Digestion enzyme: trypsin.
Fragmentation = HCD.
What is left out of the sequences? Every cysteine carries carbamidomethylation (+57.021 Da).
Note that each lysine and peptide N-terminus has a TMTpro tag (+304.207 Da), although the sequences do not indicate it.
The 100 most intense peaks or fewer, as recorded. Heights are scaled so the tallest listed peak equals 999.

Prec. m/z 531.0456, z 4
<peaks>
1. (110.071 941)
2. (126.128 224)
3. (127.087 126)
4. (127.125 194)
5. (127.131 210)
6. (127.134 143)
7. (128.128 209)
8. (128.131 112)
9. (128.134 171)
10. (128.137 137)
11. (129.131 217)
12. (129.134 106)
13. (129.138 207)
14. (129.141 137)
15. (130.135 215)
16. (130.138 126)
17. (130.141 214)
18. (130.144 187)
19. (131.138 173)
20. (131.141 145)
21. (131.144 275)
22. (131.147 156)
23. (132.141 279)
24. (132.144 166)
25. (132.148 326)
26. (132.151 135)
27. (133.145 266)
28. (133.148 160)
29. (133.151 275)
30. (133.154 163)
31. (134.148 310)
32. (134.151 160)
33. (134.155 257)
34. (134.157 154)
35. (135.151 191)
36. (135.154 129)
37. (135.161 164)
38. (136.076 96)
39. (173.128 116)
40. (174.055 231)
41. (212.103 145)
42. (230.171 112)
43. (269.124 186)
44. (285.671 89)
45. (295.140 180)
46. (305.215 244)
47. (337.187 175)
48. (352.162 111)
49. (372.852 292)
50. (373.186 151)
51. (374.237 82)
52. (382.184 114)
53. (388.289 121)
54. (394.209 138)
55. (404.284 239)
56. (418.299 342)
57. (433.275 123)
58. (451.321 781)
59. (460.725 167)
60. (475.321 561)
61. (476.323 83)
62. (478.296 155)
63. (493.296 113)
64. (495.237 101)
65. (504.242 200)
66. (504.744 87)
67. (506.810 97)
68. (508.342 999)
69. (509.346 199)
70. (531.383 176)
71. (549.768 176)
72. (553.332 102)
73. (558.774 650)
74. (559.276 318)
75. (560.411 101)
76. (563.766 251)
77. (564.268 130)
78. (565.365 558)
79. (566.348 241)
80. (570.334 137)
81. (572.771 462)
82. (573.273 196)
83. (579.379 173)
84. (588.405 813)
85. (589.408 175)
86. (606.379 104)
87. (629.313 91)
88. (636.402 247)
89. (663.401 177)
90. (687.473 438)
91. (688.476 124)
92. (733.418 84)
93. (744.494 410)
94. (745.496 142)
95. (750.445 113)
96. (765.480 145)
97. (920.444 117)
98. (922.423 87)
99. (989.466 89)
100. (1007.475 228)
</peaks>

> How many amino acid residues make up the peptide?
Residues: 14.

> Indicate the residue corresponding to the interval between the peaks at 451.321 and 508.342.
The difference is 57.021, which corresponds to glycine (G), residue mass 57.021.

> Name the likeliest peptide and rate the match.
FTHDDSHLVSLGGK
Reliability: confident

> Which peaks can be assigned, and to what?
imm H = 110.071, reporter = 126.128, reporter = 127.125, reporter = 127.131, reporter = 127.134, reporter = 128.128, reporter = 128.131, reporter = 128.134, reporter = 128.137, reporter = 129.131, reporter = 129.134, reporter = 129.138, reporter = 129.141, reporter = 130.135, reporter = 130.138, reporter = 130.141, reporter = 130.144, reporter = 131.138, reporter = 131.141, reporter = 131.144, reporter = 131.147, reporter = 132.141, reporter = 132.144, reporter = 132.148, reporter = 132.151, reporter = 133.145, reporter = 133.148, reporter = 133.151, reporter = 133.154, reporter = 134.148, reporter = 134.151, reporter = 134.155, reporter = 134.157, reporter = 135.151, reporter = 135.154, reporter = 135.161, cleaved tag = 305.215, y(5)-18^2 = 374.237, b(7)^3 = 382.184, b(4)-18^2 = 394.209, y(1) = 451.321, b(5)^2 = 460.725, b(6)-18^2 = 495.237, b(6)^2 = 504.242, b(6)^2+i = 504.744, y(2) = 508.342, y(2)+i = 509.346, b(2) = 553.332, b(7)-18^2 = 563.766, b(7)-18^2+i = 564.268, y(3) = 565.365, b(7)^2 = 572.771, b(7)^2+i = 573.273, b(8)^2 = 629.313, y(5) = 765.480, b(5) = 920.444, b(6)-18 = 989.466, b(6) = 1007.475